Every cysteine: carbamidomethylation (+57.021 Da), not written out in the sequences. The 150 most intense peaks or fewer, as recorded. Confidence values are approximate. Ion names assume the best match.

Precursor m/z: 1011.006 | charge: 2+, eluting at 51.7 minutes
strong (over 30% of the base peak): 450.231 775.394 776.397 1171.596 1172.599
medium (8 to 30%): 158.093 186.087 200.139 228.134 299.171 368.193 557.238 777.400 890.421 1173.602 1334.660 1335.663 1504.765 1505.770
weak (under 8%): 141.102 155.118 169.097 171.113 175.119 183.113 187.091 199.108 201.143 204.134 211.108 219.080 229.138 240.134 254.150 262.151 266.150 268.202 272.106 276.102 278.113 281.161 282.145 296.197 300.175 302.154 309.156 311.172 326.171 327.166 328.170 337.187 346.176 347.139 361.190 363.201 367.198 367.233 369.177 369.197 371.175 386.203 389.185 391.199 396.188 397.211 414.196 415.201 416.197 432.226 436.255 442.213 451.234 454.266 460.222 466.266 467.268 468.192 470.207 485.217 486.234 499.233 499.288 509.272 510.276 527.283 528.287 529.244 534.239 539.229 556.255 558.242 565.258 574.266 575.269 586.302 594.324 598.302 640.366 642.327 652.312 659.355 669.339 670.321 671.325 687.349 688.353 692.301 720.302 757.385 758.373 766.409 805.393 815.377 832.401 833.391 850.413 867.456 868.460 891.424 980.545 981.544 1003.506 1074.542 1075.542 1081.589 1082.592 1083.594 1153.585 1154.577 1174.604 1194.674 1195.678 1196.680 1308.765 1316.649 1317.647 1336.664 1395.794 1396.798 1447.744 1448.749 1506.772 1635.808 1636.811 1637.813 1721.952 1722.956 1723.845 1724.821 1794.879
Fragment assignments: 141.10 -> internal-PA-CO; 158.09 -> y1-NH3+; 169.10 -> internal-PA; 171.11 -> internal-GL; 175.12 -> y1+; 200.14 -> a2+; 201.14 -> a2+ M+1; 211.11 -> b2-NH3+; 219.08 -> internal-SM; 228.13 -> b2+; 229.14 -> b2+ M+1; 262.15 -> y2+; 276.10 -> internal-SMG; 281.16 -> b3-H2O+; 282.15 -> b3-NH3+; 299.17 -> b3+; 300.18 -> b3+ M+1; 302.15 -> internal-MGL; 326.17 -> internal-IDP; 346.18 -> y3-NH3+; 347.14 -> internal-ASMG; 363.20 -> y3+; 368.19 -> b4-H2O+; 369.18 -> b4-NH3+; 369.20 -> b4-H2O+ M+1; 386.20 -> b4+; 389.19 -> internal-SMGL; 397.21 -> internal-PAID; 450.23 -> y4+; 451.23 -> y4+ M+1; 499.23 -> b5-H2O+; 556.26 -> b6-H2O+; 557.24 -> b6-NH3+; 558.24 -> b6-NH3+ M+1; 565.26 -> y5+; 574.27 -> b6+; 575.27 -> b6+ M+1; 586.30 -> y11++; 659.36 -> a7+; 669.34 -> b7-H2O+; 670.32 -> b7-NH3+; 671.33 -> b7-NH3+ M+1; 687.35 -> b7+; 688.35 -> b7+ M+1; 757.39 -> y7-H2O+; 758.37 -> y7-NH3+; 775.39 -> y7+; 776.40 -> y7+ M+1; 777.40 -> y7+ M+2; 832.40 -> b8-H2O+; 833.39 -> b8-NH3+; 850.41 -> b8+; 890.42 -> y8+; 891.42 -> y8+ M+1; 1003.51 -> y9+; 1074.54 -> y10+; 1075.54 -> y10+ M+1; 1153.59 -> y11-H2O+; 1154.58 -> y11-NH3+; 1171.60 -> y11+; 1172.60 -> y11+ M+1; 1173.60 -> y11+ M+2; 1174.60 -> y11+ M+3; 1316.65 -> y12-H2O+; 1317.65 -> y12-H2O+ M+1; 1334.66 -> y12+; 1335.66 -> y12+ M+1; 1336.66 -> y12+ M+2; 1447.74 -> y13+; 1448.75 -> y13+ M+1; 1504.77 -> y14+; 1505.77 -> y14+ M+1; 1506.77 -> y14+ M+2; 1635.81 -> y15+; 1636.81 -> y15+ M+1; 1637.81 -> y15+ M+2
Peptide: NIASMGLYPAIDPLDSTSR
Posterior probability: 0.99
Matched intensity: 77%
Species: Aliivibrio salmonicida
Measured neutral mass: 2019.997 Da
Residues the ladder does not order: N1-I2, P13-L14
Probable second peptide in the scan: NAIPTQSILTITSNVVYGK/2 at m/z 1010.06, with 186.09 -> b2+; 204.13 -> y2+; 367.20 -> y3+; 466.27 -> y4+; 766.41 -> y7+; 867.46 -> y8+; 980.55 -> y9+; 1081.59 -> y10+; 1194.67 -> y11+

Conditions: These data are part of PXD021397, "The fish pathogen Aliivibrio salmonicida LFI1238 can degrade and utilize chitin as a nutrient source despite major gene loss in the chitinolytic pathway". Sample source (organism): Aliivibrio salmonicida LFI1238. Sample conditions: strain: LFI1238; medium: minimal medium with 1% beta-chitin as sole carbon source; time: mid-exponential phase. enzyme=trypsin. Spectra were recorded on Q Exactive using HCD fragmentation.